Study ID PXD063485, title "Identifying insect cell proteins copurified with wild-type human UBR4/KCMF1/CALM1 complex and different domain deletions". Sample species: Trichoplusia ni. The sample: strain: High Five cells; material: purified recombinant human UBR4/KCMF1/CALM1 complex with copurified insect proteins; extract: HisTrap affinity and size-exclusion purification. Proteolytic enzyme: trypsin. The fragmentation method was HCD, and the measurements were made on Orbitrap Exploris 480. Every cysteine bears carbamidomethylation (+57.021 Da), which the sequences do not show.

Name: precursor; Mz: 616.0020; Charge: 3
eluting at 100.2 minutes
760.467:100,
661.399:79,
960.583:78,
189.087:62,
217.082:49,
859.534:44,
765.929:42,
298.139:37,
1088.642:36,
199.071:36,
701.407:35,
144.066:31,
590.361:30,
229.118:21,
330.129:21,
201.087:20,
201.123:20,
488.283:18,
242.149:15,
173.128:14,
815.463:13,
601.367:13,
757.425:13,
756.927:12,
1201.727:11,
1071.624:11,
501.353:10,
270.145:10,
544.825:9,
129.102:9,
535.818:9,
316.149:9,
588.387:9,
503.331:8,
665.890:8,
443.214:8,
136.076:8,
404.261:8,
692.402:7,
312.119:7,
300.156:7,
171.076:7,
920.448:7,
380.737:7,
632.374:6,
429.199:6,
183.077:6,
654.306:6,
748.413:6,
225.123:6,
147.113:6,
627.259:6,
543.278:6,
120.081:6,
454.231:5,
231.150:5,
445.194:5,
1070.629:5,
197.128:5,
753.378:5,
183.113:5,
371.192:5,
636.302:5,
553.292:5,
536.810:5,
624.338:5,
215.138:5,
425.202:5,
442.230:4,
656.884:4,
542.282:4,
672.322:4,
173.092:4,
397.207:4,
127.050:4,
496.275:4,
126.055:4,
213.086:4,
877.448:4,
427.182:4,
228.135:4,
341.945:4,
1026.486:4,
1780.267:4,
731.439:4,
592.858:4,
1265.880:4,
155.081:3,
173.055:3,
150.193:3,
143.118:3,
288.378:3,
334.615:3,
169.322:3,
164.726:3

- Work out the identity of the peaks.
  y1 +K at 147.113; y3 +RT at 404.261; y4 +V at 503.331; y5 +S at 590.361; y6 +A at 661.399; y7 +V at 760.467; y7^2 at 380.737; y8 +V at 859.534; y9 +T at 960.583; y10 +Q at 1088.642; y10^2 at 544.825; y11 +L at 1201.727; y11^2 at 601.367; y12^2 +E at 665.890; y13^2 +A at 701.407; y14^2 +E at 765.929; y15^2 +V at 815.463; b2 +DT at 217.082; b3 +V at 316.149; b4 +E at 445.194; y1-H2O at 129.102; y10-H2O at 1070.629; y10-NH3 at 1071.624; y10-H2O^2 at 535.818; y11-NH3^2 at 592.858; y12-H2O^2 at 656.884; y13-H2O^2 at 692.402; y14-H2O^2 at 756.927; b2-H2O at 199.071; b3-H2O at 298.139; b4-H2O at 427.182; b6-H2O at 627.259; a2 at 189.087; int. EA-CO at 173.092; int. TV-CO at 173.128; int. EA-H2O at 183.077; int. TV-H2O at 183.113; int. EA at 201.087; int. TV at 201.123; int. VE at 229.118; int. LQ at 242.149; int. VEA at 300.156; int. EAE-H2O at 312.119; int. EAE at 330.129; int. ELQ at 371.192; int. VEAE at 429.199; int. AELQ at 442.230; int. EAEL at 443.214; y14-H2O^2+i at 757.425

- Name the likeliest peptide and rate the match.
  1. DTVEAELQTVVASVRTK (prob. 0.99)

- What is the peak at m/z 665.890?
  mz=665.890; ion=y12^2; description=the last 12 residues (ELQTVVASVRTK), charge 2+

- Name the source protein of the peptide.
  Structural maintenance of chromosomes protein (LOC113499145, A0A7E5W3U5), residues 443 to 459.